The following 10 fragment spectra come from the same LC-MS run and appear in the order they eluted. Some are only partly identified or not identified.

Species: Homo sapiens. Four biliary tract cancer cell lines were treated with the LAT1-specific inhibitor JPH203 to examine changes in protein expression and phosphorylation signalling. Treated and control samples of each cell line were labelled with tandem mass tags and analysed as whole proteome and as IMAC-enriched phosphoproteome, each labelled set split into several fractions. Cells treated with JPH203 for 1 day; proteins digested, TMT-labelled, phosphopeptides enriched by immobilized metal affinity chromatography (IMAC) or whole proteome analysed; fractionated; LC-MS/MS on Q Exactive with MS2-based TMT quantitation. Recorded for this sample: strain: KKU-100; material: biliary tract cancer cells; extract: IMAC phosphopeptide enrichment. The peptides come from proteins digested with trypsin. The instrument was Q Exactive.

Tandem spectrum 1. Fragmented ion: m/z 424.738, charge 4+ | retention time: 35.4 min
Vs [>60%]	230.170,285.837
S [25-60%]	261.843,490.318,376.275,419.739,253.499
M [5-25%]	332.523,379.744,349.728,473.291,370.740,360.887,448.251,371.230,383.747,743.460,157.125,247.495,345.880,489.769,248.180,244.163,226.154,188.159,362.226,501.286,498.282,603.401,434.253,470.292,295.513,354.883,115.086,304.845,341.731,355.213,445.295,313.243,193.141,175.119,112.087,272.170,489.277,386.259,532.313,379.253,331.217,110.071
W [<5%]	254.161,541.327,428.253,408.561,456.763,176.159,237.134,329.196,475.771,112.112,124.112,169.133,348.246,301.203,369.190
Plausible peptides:
1) [+229.1629]-TRPRN[+0.9840]GT[+79.9663]LNK[+229.1629] | fairly high
Modifications: a TMT 6/10/11-plex tag on the N-terminus, deamidation on N5, phosphorylation on T7 and a TMT 6/10/11-plex tag on K10; Intensity explained: 51%; Backbone bonds with an ion: 8 of 9; From protein: Scaffold protein ILK (ILK, Q13418); Taxon: Homo sapiens
Fragment assignments: 112.087 immonium R-NH3; 230.170 intact tag; 244.163 b2(2+); 247.495 b4(3+); 285.837 b5(3+); 304.845 b6(3+); 331.217 b1; 362.226 b4-NH3(2+); 370.740 b4(2+); 376.275 y1; 419.739 b5-NH3(2+); 428.253 b5(2+); 448.251 b6-NH3(2+); 456.763 b6(2+); 470.292 b2-NH3; 473.291 y2-NH3; 490.318 y2; 498.282 b7-H3PO4(2+); 603.401 y3; 743.460 y5-H3PO4

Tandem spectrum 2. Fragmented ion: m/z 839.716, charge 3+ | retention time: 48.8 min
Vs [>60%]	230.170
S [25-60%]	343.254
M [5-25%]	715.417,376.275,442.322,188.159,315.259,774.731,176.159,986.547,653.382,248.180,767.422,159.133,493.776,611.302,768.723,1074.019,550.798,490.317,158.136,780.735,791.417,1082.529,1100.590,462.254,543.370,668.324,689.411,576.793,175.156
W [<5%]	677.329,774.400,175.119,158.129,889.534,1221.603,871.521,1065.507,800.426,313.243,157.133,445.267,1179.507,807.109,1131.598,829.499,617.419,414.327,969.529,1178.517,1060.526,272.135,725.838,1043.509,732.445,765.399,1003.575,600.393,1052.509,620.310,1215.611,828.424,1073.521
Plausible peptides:
1) [+229.1629]-LVTGDRN[+0.9840]NS[+79.9663]SC[+57.0215]RNY[+79.9663]NK[+229.1629] | fairly high
Modifications: a TMT 6/10/11-plex tag on the N-terminus, deamidation on N7, phosphorylation on S9, carbamidomethylation on C11, phosphorylation on Y14 and a TMT 6/10/11-plex tag on K16; Intensity explained: 49%; Backbone bonds with an ion: 10 of 15; From protein: Gap junction alpha-1 protein (GJA1, P17302); Taxon: Homo sapiens
Fragment assignments: 230.170 intact tag; 315.259 a1; 343.254 b1; 376.275 y1; 414.327 a2; 442.322 b2; 490.317 y2; 493.776 b7(2+); 543.370 b3; 550.798 b8(2+); 600.393 b4; 715.417 b5; 871.521 b6; 986.547 b7; 1100.590 b8

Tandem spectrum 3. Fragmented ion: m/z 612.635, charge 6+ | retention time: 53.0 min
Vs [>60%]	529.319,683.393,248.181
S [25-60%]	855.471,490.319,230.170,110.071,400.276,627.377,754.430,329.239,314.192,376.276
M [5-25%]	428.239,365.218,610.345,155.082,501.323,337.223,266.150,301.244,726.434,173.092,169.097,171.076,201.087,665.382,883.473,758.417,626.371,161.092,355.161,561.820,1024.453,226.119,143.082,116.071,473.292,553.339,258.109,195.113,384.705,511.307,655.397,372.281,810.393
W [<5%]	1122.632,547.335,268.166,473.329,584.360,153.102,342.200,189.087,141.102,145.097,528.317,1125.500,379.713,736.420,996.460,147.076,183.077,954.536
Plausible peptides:
1) [+229.1629]-ARVAEPGAEATSSTGEES[+79.9663]GSEHPPAVPMHNK[+229.1629] isolated at M+2 | very low
2) [+229.1629]-ARVAEPGAEATSSTGEESGS[+79.9663]EHPPAVPMHNK[+229.1629] isolated at M+2 | very low
3) [+229.1629]-ARVAEPGAEATSS[+79.9663]TGEESGSEHPPAVPMHNK[+229.1629] isolated at M+2 | very low
4) [+229.1629]-ARVAEPGAEATS[+79.9663]STGEESGSEHPPAVPMHNK[+229.1629] isolated at M+2 | very low
The fragments leave the site open.
Fragment assignments (best match): 110.071 immonium H; 226.119 internal-PGA; 230.170 intact tag; 258.109 internal-GAE; 266.150 internal-PPA; 268.166 internal-PAV; 314.192 y3(2+); 355.161 internal-AEPG; 365.218 internal-PPAV; 376.276 y1; 379.713 y4(2+); 428.239 y5(2+); 473.292 y2-NH3; 490.319 y2; 561.820 y8(2+); 610.345 y9(2+); 627.377 y3; 758.417 y4; 855.471 y5; 954.536 y6; 1122.632 y8

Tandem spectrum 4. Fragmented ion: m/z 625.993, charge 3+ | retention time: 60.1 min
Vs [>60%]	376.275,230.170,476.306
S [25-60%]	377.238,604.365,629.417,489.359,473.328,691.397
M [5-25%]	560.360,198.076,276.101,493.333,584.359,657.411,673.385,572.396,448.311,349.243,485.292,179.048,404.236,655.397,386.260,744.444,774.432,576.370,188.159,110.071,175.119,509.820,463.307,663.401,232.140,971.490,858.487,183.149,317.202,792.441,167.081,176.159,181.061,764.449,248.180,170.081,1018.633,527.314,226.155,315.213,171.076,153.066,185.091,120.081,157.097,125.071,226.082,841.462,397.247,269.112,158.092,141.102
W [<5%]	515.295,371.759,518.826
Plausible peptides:
1) [+229.1629]-FVQSTQNN[+0.9840]GT[+79.9663]LK[+229.1629] | fairly high
Modifications: a TMT 6/10/11-plex tag on the N-terminus, deamidation on N8, phosphorylation on T10 and a TMT 6/10/11-plex tag on K12; Intensity explained: 58%; Backbone bonds with an ion: 7 of 11; From protein: Dedicator of cytokinesis protein 10 (DOCK10, Q96BY6); Taxon: Homo sapiens
Fragment assignments: 120.081 immonium F; 230.170 intact tag; 315.213 y4-H3PO4(2+); 349.243 a1; 376.275 y1; 377.238 b1; 448.311 a2; 476.306 b2; 489.359 y2; 572.396 y3-H3PO4; 576.370 a3; 604.365 b3; 629.417 y4-H3PO4; 663.401 a4; 673.385 b4-H2O; 691.397 b4; 744.444 y5-H3PO4; 764.449 a5; 774.432 b5-H2O; 792.441 b5; 858.487 y6-H3PO4

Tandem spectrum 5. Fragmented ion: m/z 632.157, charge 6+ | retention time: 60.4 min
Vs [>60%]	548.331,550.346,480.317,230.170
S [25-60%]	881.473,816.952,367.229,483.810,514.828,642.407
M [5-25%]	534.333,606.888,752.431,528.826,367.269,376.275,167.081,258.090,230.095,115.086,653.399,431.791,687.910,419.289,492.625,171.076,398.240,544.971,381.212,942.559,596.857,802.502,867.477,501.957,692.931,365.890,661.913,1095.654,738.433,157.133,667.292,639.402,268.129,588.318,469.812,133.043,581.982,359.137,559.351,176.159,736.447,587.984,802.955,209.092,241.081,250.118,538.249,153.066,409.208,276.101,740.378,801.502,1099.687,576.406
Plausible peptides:
1) [+229.1629]-HIK[+229.1629]EEPLS[+79.9663]EEEPC[+57.0215]TSTAIAS[+79.9663]PEK[+229.1629]K[+229.1629] isolated at M+1 | fairly high
Modifications: a TMT 6/10/11-plex tag on the N-terminus, a TMT 6/10/11-plex tag on K3, phosphorylation on S8, carbamidomethylation on C13, phosphorylation on S20, a TMT 6/10/11-plex tag on K23 and a TMT 6/10/11-plex tag on K24; Intensity explained: 67%; Backbone bonds with an ion: 10 of 23; From protein: Nucleolar protein 58 (NOP58, Q9Y2X3); Taxon: Homo sapiens
Fragment assignments: 133.043 immonium C(cam); 230.095 internal-PC[+57.0215]-CO; 230.170 intact tag; 258.090 internal-PC[+57.0215]; 359.137 internal-PC[+57.0215]T; 365.890 b5(3+); 367.229 b1; 367.269 y2(2+); 376.275 y1; 398.240 b6(3+); 419.289 b3(2+); 431.791 y3(2+); 480.317 b2; 483.810 b4(2+); 514.828 y5-H3PO4(2+); 548.331 b5(2+); 550.346 y6-H3PO4(2+); 596.857 b6(2+); 606.888 y7-H3PO4(2+); 642.407 y8-H3PO4(2+); 653.399 b7(2+); 687.910 b8-H3PO4(2+); 692.931 y9-H3PO4(2+); 736.447 y10-H3PO4(2+); 752.431 b9-H3PO4(2+); 816.952 b10-H3PO4(2+); 881.473 b11-H3PO4(2+); 1095.654 b5; 1099.687 y6-H3PO4

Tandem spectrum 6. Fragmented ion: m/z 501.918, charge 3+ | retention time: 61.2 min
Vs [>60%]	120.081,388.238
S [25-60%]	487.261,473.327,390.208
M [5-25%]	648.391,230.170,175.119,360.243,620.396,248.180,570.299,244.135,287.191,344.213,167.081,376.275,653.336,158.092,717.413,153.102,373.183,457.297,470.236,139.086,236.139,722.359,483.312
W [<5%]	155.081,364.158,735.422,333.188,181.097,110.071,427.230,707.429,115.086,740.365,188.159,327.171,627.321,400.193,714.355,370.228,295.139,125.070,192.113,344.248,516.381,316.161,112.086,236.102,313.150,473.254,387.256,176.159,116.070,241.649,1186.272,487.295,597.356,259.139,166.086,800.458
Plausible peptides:
1) [+229.1629]-GTLFSTT[+79.9663]PGGTR | fairly high
Modifications: a TMT 6/10/11-plex tag on the N-terminus and phosphorylation on T7; Intensity explained: 74%; Backbone bonds with an ion: 8 of 11
Fragment assignments: 112.086 immonium R-NH3; 120.081 immonium F; 155.081 internal-PG; 158.092 y1-NH3; 175.119 y1; 230.170 intact tag; 244.135 y5(2+); 259.139 y2-NH3; 287.191 b1; 313.150 internal-PGGT; 316.161 y3-NH3; 333.188 y3; 360.243 a2; 370.228 b2-H2O; 373.183 y4-NH3; 388.238 b2; 390.208 y4; 470.236 y5-NH3; 473.327 a3; 483.312 b3-H2O; 487.261 y5; 570.299 y6-H3PO4; 620.396 a4; 648.391 b4; 707.429 a5; 717.413 b5-H2O; 735.422 b5

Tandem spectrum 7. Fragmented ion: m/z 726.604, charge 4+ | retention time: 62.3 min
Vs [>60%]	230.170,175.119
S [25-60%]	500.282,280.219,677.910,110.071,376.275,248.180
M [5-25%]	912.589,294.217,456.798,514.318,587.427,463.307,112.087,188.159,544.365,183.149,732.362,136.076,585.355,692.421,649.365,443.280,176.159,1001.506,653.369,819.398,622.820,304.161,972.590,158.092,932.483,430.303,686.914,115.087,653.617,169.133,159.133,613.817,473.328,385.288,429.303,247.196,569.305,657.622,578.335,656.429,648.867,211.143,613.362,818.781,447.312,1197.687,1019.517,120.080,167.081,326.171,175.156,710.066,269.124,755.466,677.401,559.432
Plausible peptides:
1) [+229.1629]-K[+229.1629]PIDSLRDS[+79.9663]RS[+79.9663]LSYS[+79.9663]PVER | medium
2) [+229.1629]-K[+229.1629]PIDS[+79.9663]LRDS[+79.9663]RSLSYS[+79.9663]PVER | very low
The fragments leave the site open.
From protein: Serine/arginine repetitive matrix protein 2 (SRRM2, Q9UQ35); Taxon: Homo sapiens
Fragment assignments (best match): 112.087 immonium R-NH3; 136.076 immonium Y; 158.092 y1-NH3; 175.119 y1; 230.170 intact tag; 294.217 b1(2+); 304.161 y2; 326.171 internal-PID; 456.798 b4(2+); 500.282 y4; 559.432 a1; 569.305 y5-H3PO4; 587.427 b1; 692.421 b8(2+); 732.362 y6-H3PO4; 819.398 y7-H3PO4; 912.589 b4; 932.483 y8-H3PO4

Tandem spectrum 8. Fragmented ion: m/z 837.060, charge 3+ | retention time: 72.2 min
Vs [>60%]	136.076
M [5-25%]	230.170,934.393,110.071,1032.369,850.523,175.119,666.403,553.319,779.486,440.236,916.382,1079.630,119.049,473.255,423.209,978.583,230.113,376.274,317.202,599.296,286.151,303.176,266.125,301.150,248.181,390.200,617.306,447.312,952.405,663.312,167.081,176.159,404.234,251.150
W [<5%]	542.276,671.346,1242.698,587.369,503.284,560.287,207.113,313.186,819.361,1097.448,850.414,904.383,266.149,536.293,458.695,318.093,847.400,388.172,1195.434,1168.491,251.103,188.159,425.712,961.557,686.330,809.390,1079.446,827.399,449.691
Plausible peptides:
1) [+229.1629]-SSS[+79.9663]SGSDDYAYTQALLLHQR isolated at M+1 | low
2) [+229.1629]-SSSS[+79.9663]GSDDYAYTQALLLHQR isolated at M+1 | very low
3) [+229.1629]-SSSSGS[+79.9663]DDYAYTQALLLHQR isolated at M+1 | very low
The fragments leave the site open.
From protein: TGF-beta-activated kinase 1 and MAP3K7-binding protein 3 (TAB3, Q8N5C8); Taxon: Homo sapiens
Fragment assignments (best match): 110.071 immonium H; 136.076 immonium Y; 175.119 y1; 230.113 internal-TQ; 230.170 intact tag; 251.150 internal-LH; 266.125 internal-HQ; 286.151 y2-NH3; 301.150 internal-TQA; 303.176 y2; 313.186 internal-QAL; 317.202 b1; 318.093 internal-SDD; 404.234 b2; 423.209 y3-NH3; 440.236 y3; 473.255 b3-H3PO4; 536.293 y4-NH3; 553.319 y4; 560.287 b4-H3PO4; 617.306 b5-H3PO4; 666.403 y5; 779.486 y6; 819.361 b7-H3PO4; 850.523 y7; 934.393 b8-H3PO4; 961.557 y8-NH3; 978.583 y8; 1032.369 b8; 1079.630 y9; 1097.448 b9-H3PO4; 1168.491 b10-H3PO4; 1195.434 b9; 1242.698 y10

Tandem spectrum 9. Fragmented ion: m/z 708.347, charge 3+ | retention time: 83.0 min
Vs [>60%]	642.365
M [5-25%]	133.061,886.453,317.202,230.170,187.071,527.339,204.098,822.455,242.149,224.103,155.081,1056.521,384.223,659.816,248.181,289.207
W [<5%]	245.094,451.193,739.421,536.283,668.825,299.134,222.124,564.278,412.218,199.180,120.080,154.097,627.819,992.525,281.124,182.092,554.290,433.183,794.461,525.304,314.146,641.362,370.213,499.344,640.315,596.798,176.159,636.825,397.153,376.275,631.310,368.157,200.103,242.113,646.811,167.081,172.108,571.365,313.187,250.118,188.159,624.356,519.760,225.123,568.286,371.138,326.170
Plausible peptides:
1) [+229.1629]-SPLDPM[+15.9949]TS[+79.9663]PGSGLILQAN | medium
2) [+229.1629]-SPLDPM[+15.9949]TSPGS[+79.9663]GLILQAN | very low
3) [+229.1629]-SPLDPM[+15.9949]T[+79.9663]SPGSGLILQAN | very low
The fragments leave the site open.
From protein: 3',5'-cyclic-AMP phosphodiesterase 4D (PDE4D, Q08499); Taxon: Homo sapiens
Fragment assignments (best match): 133.061 y1; 155.081 internal-PG; 172.108 internal-QA-CO; 187.071 y2-NH3; 200.103 internal-QA; 204.098 y2; 224.103 internal-PGS-H2O; 230.170 intact tag; 242.113 internal-PGS; 242.149 internal-LQ; 245.094 internal-PM[+15.9949]; 289.207 a1; 299.134 internal-PGSG; 313.187 internal-LQA; 314.146 y3-H2O; 317.202 b1; 326.170 internal-PLD; 412.218 internal-PGSGL; 499.344 a3; 525.304 internal-PGSGLI; 527.339 b3; 624.356 b4-H2O; 642.365 b4; 739.421 b5; 822.455 b6-CH4SO; 886.453 b6; 1056.521 b8-H3PO4

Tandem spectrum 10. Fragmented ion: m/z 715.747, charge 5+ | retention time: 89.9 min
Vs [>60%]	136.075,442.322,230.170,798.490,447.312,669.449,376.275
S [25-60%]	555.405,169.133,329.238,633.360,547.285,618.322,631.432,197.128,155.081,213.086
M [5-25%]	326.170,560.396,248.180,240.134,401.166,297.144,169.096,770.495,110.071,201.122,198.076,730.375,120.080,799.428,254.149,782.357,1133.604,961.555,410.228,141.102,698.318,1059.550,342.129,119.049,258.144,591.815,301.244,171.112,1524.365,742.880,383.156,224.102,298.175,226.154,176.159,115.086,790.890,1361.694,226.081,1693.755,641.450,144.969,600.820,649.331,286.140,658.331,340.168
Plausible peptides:
1) [+229.1629]-VLLNEYN[+0.9840]GIDLPVENPADGT[+79.9663]RS[+79.9663]PSPC[+57.0215]K[+229.1629] | medium
2) [+229.1629]-VLLNEYNGIDLPVENPADGTRS[+79.9663]PS[+79.9663]PC[+57.0215]K[+229.1629] isolated at M+1 | very low
From protein: PR domain zinc finger protein 2 (PRDM2, Q13029); Taxon: Homo sapiens
Fragment assignments (best match): 136.075 immonium Y; 141.102 internal-PA-CO; 169.096 internal-PA; 169.133 internal-PV-CO; 171.112 internal-GI; 197.128 internal-PV; 230.170 intact tag; 286.140 internal-N[+0.9840]GI; 301.244 a1; 326.170 internal-DLP; 329.238 b1; 376.275 y1; 401.166 internal-N[+0.9840]GID; 442.322 b2; 555.405 b3; 633.360 y3; 641.450 a4; 669.449 b4; 698.318 y10-H3PO4(2+); 770.495 a5; 782.357 y12-H3PO4(2+); 798.490 b5; 799.428 y5-H2O; 961.555 b6; 1059.550 b7-NH3; 1133.604 b8